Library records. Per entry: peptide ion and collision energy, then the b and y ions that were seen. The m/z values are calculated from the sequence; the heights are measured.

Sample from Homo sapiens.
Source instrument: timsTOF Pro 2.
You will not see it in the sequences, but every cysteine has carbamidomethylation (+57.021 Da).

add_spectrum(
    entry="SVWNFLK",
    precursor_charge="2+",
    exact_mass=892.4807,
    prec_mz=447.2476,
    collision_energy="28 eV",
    data=[(260.1969, 31, "y2"), (407.2653, 58, "y3"), (487.2299, 23, "b4"), (521.3082, 19, "y4"), (707.3875, 100, "y5"), (806.4559, 14, "y6")]
)

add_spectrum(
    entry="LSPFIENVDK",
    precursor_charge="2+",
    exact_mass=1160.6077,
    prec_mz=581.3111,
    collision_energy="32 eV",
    data=[(262.1397, 36, "y2"), (361.2082, 52, "y3"), (475.2511, 29, "y4"), (558.3286, 50, "b5"), (604.2937, 36, "y5"), (717.3777, 100, "y6"), (864.4462, 54, "y7"), (961.4989, 57, "y8"), (1048.5310, 45, "y9")]
)

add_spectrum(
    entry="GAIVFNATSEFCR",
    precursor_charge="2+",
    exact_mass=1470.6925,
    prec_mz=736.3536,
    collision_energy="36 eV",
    data=[(242.1499, 9, "b3"), (335.1496, 43, "y2"), (341.2183, 65, "b4"), (482.2180, 30, "y3"), (488.2867, 31, "b5"), (602.3297, 43, "b6"), (611.2606, 35, "y4"), (673.3668, 28, "b7"), (698.2927, 100, "y5"), (774.4145, 23, "b8"), (799.3403, 89, "y6"), (861.4465, 12, "b9"), (870.3774, 58, "y7"), (984.4203, 68, "y8"), (1131.4888, 42, "y9"), (1230.5571, 27, "y10")]
)

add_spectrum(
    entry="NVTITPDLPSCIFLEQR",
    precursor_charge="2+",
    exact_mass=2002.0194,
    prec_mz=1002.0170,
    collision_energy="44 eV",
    data=[(315.1663, 74, "b3"), (428.2504, 91, "b4"), (432.2201, 86, "y3"), (529.2980, 56, "b5"), (545.3042, 100, "y4"), (626.3508, 17, "b6"), (692.3726, 63, "y5"), (854.4618, 90, "b8"), (1149.5721, 34, "y9"), (1474.7358, 57, "y12")]
)

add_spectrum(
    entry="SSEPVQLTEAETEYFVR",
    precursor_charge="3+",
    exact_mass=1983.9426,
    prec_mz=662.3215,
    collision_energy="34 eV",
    data=[(304.1139, 82, "b3"), (401.1667, 100, "b4"), (407.7083, 83, "y6(2+)"), (421.2558, 67, "y3"), (500.2351, 76, "b5"), (584.3191, 75, "y4"), (628.2937, 66, "b6"), (713.3617, 87, "y5"), (741.3777, 51, "b7"), (814.4094, 87, "y6"), (841.4252, 82, "y14(2+)"), (842.4254, 66, "b8"), (943.4520, 52, "y7"), (971.4680, 92, "b9"), (1014.4891, 75, "y8"), (1042.5051, 60, "b10"), (1143.5317, 47, "y9"), (1244.5793, 91, "y10")]
)

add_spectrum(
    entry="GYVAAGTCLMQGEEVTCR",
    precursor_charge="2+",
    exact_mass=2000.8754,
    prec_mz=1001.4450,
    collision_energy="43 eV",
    data=[(320.1605, 42, "b3"), (335.1496, 31, "y2"), (391.1976, 44, "b4"), (436.1973, 29, "y3"), (462.2347, 20, "b5"), (519.2562, 62, "b6"), (535.2657, 46, "y4"), (620.3038, 21, "b7"), (664.3083, 38, "y5"), (780.3345, 31, "b8"), (793.3509, 39, "y6"), (850.3723, 100, "y7"), (978.4309, 49, "y8"), (1024.4591, 35, "b10"), (1109.4714, 26, "y9"), (1222.5554, 8, "y10"), (1382.5861, 15, "y11"), (1540.6553, 31, "y13")]
)

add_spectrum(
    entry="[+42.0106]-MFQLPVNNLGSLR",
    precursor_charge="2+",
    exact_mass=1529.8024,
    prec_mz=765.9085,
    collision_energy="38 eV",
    data=[(321.1267, 16, "b2"), (432.2565, 22, "y4"), (449.1853, 100, "b3"), (545.3406, 22, "y5"), (562.2694, 35, "b4"), (659.3835, 36, "y6"), (773.4265, 74, "y7"), (872.4335, 24, "b7"), (872.4948, 27, "y8"), (969.5476, 63, "y9"), (1082.6317, 27, "y10"), (1210.6902, 34, "y11")]
)

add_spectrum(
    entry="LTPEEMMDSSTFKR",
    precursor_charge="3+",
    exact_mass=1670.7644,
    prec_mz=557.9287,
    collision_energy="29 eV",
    data=[(276.1686, 66, "y4(2+)"), (450.2823, 62, "y3"), (551.3300, 55, "y4"), (551.7546, 100, "y9(2+)"), (616.2759, 86, "y10(2+)"), (638.3621, 50, "y5"), (680.7972, 64, "y11(2+)"), (725.3940, 43, "y6"), (729.3236, 58, "y12(2+)"), (840.4210, 44, "y7"), (971.4615, 42, "y8"), (1102.5020, 49, "y9"), (1231.5446, 38, "y10")]
)

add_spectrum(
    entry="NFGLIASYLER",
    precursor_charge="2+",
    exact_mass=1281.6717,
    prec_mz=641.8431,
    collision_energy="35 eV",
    data=[(262.1186, 9, "b2"), (319.1401, 38, "b3"), (417.2456, 18, "y3"), (432.2242, 36, "b4"), (545.3082, 22, "b5"), (580.3090, 5, "y4"), (616.3453, 11, "b6"), (667.3409, 17, "y5"), (738.3781, 100, "y6"), (851.4622, 69, "y7"), (964.5462, 29, "y8"), (1021.5677, 33, "y9"), (1168.6361, 11, "y10")]
)

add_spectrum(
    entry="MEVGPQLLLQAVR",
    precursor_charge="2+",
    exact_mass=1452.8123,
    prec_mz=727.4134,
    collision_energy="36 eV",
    data=[(261.0904, 56, "b2"), (345.2245, 57, "y3"), (473.2831, 64, "y4"), (586.3671, 42, "y5"), (642.2916, 29, "b6"), (699.4512, 52, "y6"), (755.3756, 19, "b7"), (812.5353, 100, "y7"), (868.4597, 31, "b8"), (940.5938, 43, "y8"), (981.5438, 22, "b9"), (1037.6466, 51, "y9"), (1094.6681, 33, "y10"), (1193.7365, 25, "y11")]
)

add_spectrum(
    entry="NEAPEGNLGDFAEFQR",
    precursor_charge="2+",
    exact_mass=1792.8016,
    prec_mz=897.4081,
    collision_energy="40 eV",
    data=[(244.0928, 100, "b2"), (303.1775, 43, "y2"), (315.1299, 60, "b3"), (412.1827, 47, "b4"), (541.2253, 40, "b5"), (579.2885, 46, "y4"), (598.2467, 46, "b6"), (650.3256, 27, "y5"), (712.2897, 50, "b7"), (797.3940, 31, "y6"), (825.3737, 28, "b8"), (912.4210, 62, "y7"), (969.4424, 44, "y8"), (997.4221, 54, "b10"), (1082.5265, 35, "y9"), (1144.4906, 30, "b11"), (1196.5695, 30, "y10"), (1215.5277, 29, "b12"), (1253.5909, 25, "y11"), (1382.6335, 16, "y12"), (1479.6863, 27, "y13")]
)

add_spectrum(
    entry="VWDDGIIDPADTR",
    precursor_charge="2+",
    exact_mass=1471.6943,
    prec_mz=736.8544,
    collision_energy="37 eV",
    data=[(276.1666, 23, "y2"), (286.1550, 30, "b2"), (391.1936, 4, "y3"), (401.1819, 13, "b3"), (462.2307, 6, "y4"), (516.2089, 14, "b4"), (559.2834, 100, "y5"), (573.2303, 18, "b5"), (674.3104, 49, "y6"), (686.3144, 24, "b6"), (787.3945, 100, "y7"), (799.3985, 3, "b7"), (900.4785, 15, "y8"), (914.4254, 3, "b8"), (957.5000, 27, "y9"), (1011.4782, 1, "b9"), (1072.5270, 12, "y10"), (1082.5153, 4, "b10"), (1187.5538, 37, "y11"), (1197.5422, 2, "b11"), (1373.6332, 3, "y12")]
)

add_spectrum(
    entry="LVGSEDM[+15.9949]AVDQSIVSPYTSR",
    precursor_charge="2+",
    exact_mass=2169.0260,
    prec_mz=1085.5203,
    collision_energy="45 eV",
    data=[(363.1987, 45, "y3"), (601.2828, 50, "b6"), (623.3148, 29, "y5"), (710.3468, 58, "y6"), (809.4152, 53, "y7"), (819.3553, 59, "b8"), (918.4237, 100, "b9"), (1009.5313, 33, "y9"), (1248.5413, 32, "b12"), (1547.7257, 36, "b15")]
)

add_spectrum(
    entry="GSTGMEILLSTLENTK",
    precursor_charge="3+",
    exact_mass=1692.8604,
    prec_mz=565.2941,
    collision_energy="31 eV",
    data=[(362.2034, 18, "y3"), (491.2460, 84, "y4"), (563.2130, 71, "b6"), (604.3301, 100, "y5"), (705.3777, 87, "y6"), (789.3811, 57, "b8"), (792.4098, 87, "y7"), (905.4938, 98, "y8"), (1018.5779, 90, "y9")]
)